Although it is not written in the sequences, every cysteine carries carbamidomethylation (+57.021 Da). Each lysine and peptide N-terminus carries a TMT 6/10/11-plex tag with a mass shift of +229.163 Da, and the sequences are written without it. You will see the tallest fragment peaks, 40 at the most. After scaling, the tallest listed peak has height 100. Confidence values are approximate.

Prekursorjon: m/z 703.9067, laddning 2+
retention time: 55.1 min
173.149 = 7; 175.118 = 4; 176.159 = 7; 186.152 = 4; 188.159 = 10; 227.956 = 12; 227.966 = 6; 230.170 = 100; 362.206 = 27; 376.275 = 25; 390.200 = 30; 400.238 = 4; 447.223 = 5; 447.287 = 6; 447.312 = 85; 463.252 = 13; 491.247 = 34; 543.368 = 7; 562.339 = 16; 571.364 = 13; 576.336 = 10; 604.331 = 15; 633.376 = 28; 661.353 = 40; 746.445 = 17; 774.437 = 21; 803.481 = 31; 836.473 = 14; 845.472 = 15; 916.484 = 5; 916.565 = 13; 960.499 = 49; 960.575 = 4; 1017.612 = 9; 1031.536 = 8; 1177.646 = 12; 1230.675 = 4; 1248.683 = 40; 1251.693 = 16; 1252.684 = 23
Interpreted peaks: 230.170 tag ion, 362.206 a1+, 376.275 y1+, 390.200 b1+, 447.312 y2+, 463.252 a2+, 491.247 b2+, 562.339 y3+, 576.336 a3+, 604.331 b3+, 633.376 y4+, 661.353 b4+, 746.445 a5+, 774.437 b5+, 803.481 y6+, 845.472 b6+, 916.565 y7+, 960.499 b7+, 1017.612 y8+, 1031.536 b8+
Proposed peptides:
  CTLGIADAK	high
Mods: only the fixed ones; Elemental formula: C55[13C]8H109N13[15N]2O18S; Mass error: -1.2 ppm; Explained intensity: 74%; Bonds covered: 8 of 8; From protein: Nucleolar protein 56 (Nop56, Q8IGT5); Organism: Drosophila melanogaster; Precursor neutral mass: 1405.799 Da; Order taken from the database: none

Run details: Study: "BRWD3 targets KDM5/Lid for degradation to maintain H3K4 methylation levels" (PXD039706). The sample under study is from Drosophila melanogaster. Recorded for this sample: material: embryos; time: 18-24 h after egg laying; extract: anti-HA immunoprecipitation; mixed conditions: BRWD3-HA IP and Oregon-R control IP, 3 replicates each. Proteins were digested with trypsin. Setup: Orbitrap Fusion, HCD.